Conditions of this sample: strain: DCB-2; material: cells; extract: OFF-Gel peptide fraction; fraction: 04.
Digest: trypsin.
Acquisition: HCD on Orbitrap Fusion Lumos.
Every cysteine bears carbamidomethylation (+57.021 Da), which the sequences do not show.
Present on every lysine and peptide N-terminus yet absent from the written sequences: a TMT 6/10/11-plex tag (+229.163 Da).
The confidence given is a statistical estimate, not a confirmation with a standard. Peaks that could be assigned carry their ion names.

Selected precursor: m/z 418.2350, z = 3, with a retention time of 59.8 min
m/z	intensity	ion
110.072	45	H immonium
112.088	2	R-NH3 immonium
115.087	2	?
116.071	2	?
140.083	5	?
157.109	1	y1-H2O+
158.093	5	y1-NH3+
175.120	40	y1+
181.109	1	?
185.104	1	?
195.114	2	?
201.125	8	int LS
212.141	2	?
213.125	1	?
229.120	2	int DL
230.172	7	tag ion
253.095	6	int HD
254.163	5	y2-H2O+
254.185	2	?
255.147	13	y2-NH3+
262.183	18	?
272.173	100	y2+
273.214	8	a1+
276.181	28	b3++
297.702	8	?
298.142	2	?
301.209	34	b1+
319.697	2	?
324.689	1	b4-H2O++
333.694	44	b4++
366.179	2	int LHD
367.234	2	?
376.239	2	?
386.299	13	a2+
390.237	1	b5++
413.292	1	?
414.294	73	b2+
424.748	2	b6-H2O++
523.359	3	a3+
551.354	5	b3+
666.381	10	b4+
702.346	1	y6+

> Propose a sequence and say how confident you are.
ALHDLSDPR - firm

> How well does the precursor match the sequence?
Error +4.6 ppm vs. calculated m/z 418.2331.

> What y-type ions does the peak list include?
y1, y2 and y6.

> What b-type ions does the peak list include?
b1, b2, b3, b4 and b5.

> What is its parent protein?
16S rRNA (cytosine(967)-C(5))-methyltransferase (Dhaf_3851, B8FS79), residues 31 to 39.